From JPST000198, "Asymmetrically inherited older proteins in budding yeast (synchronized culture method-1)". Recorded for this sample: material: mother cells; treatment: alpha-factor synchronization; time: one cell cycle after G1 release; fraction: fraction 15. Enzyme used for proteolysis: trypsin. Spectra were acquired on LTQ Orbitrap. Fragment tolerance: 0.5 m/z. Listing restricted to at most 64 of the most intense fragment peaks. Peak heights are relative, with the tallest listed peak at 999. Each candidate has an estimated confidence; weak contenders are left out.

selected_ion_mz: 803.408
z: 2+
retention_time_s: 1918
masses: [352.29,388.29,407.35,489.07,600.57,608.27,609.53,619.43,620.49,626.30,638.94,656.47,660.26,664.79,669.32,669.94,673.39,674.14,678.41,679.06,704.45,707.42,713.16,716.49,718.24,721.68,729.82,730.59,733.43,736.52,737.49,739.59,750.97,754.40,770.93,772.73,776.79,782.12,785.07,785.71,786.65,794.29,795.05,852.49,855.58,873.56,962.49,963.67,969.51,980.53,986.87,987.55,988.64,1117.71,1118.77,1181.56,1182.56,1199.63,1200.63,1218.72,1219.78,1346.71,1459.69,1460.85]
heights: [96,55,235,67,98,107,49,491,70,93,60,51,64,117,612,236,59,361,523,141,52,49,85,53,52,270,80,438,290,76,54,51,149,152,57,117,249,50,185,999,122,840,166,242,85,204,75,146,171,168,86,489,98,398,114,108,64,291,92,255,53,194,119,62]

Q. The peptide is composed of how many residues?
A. It has 13 residues.

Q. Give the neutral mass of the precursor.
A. By the relation M = (m/z − 1.00728) × 2, M is 1604.801 Da.

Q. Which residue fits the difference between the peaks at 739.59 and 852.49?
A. A residue mass of 113.08, that of leucine or isoleucine (L/I), matches the observed gap of 112.90.

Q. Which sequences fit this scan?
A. YSHTHQLNPDFIK[Label:13C(6)], 0.99

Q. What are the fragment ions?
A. 388.29 [b3] | 608.27 [b5-H2O] | 626.30 [b5] | 678.41 [y11++] | 713.16 [y12-H2O++] | 736.52 [b6-H2O] | 739.59 [y6] | 754.40 [b6] | 794.29 [prec-H2O++] | 852.49 [y7] | 962.49 [y8-H2O] | 980.53 [y8] | 1117.71 [y9] | 1118.77 [y9 13C] | 1218.72 [y10] | 1219.78 [y10 13C]

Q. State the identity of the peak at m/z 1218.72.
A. Peak m/z 1218.72 -> y10: the last 10 residues (THQLNPDFIK), charge 1+.

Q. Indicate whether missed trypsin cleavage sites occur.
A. The peptide contains none.

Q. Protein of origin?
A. Acetolactate synthase catalytic subunit, mitochondrial (ILV2, P07342), residues 595 to 607.

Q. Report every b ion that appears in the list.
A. b3, b5 and b6.